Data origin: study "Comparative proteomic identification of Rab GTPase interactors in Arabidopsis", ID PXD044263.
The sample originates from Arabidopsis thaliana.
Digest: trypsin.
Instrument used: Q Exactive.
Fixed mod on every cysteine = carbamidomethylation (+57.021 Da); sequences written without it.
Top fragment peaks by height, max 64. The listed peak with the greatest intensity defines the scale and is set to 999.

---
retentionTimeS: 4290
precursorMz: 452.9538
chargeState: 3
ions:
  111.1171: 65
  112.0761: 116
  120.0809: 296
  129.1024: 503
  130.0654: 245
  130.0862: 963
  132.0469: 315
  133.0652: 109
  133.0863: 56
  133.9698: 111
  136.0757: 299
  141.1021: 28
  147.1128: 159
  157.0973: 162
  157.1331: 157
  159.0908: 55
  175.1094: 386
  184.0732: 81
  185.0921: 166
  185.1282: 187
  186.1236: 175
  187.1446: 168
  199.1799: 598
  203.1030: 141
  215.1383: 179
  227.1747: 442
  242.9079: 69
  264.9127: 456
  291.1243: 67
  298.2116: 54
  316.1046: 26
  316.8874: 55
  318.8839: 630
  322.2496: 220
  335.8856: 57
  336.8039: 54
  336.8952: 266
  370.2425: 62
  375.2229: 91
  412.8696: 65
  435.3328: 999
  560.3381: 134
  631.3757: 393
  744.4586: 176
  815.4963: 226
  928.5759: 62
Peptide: TTLLLALAGKLDK
How sure: secure, 99%
PTMs: none
Elemental formula: C62H113N15O18
Precursor error: +0.6 ppm
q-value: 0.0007
Annotated peaks: 147.1128 = y1, 375.2229 = y3, 560.3381 = y5, 631.3757 = y6, 744.4586 = y7, 815.4963 = y8, 928.5759 = y9, 203.1030 = b2, 129.1024 = y1-H2O, 130.0862 = y1-NH3, 185.0921 = b2-H2O, 175.1094 = a2, 298.2116 = internal LLA, 370.2425 = internal LAGK